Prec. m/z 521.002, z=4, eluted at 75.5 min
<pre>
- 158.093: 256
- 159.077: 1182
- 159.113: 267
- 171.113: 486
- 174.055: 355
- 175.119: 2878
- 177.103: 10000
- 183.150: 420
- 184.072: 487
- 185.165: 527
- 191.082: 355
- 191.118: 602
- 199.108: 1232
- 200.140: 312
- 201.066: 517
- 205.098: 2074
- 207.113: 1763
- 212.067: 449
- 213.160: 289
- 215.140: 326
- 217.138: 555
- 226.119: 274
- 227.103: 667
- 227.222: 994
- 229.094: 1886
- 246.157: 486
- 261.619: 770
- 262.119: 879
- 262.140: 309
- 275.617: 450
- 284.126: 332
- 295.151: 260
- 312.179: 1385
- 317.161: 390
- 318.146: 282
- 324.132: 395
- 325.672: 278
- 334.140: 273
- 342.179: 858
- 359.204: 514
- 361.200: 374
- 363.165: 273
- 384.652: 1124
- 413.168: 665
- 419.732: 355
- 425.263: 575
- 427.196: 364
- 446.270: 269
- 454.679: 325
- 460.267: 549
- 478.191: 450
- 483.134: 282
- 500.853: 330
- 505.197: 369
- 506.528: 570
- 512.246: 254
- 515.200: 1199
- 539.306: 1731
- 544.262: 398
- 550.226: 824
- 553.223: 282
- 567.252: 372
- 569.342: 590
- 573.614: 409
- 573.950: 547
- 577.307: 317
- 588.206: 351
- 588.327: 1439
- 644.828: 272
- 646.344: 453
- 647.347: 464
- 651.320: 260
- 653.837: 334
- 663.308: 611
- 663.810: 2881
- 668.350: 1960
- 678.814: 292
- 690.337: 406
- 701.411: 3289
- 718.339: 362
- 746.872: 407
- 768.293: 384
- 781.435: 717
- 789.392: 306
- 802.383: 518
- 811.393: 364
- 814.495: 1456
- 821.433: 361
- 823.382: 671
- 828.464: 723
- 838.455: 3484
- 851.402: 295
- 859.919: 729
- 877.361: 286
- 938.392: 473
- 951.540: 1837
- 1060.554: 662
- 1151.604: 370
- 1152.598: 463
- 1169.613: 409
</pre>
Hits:
- GFGTPEGEHW(diox)LGLENIHR | 90%
Modifications: dioxidation on W10; Chemical formula: C92H133N27O29; Backbone bonds with an ion: 15 of 17; Protein: Microfibril-associated glycoprotein 4-like (LOC100334800, A0A2R8PYX8); Location: 95-112; Organism: Danio rerio; Precursor neutral mass: 2079.979 Da
Peaks accounted for: {"y1-NH3": 158.093, "int(GT)": 159.077, "int(LG)": 171.113, "y1": 175.119, "a2": 177.103, "int(TP)": 199.108, "b2": 205.098, "int(PE)": 227.103, "b3": 262.119, "int(PEG)": 284.126, "y2-NH3": 295.151, "y2": 312.179, "int(GEH)": 324.132, "y5-H2O++": 325.672, "b4": 363.165, "int(PEGE)": 413.168, "y7++": 419.732, "y3": 425.263, "y4": 539.306, "int(PEGEH)": 550.226, "y14+++": 573.614, "y14+++ iso1": 573.950, "y10-H2O++": 644.828, "y5-NH3": 651.320, "y10++": 653.837, "y5": 668.350, "y12++": 746.872, "int(PEGEHW(diox))": 768.293, "y6": 781.435, "y13-H2O++": 802.383, "y13++": 811.393, "y7-NH3": 821.433, "y7": 838.455, "y14-NH3++": 851.402, "y14++": 859.919, "y8": 951.540, "y9-H2O": 1151.604, "y9-H2O iso1": 1152.598, "y9": 1169.613}

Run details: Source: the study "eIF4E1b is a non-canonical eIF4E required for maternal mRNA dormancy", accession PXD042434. Sample species: Danio rerio. The digest was prepared with trypsin. Fragmentation mode: HCD.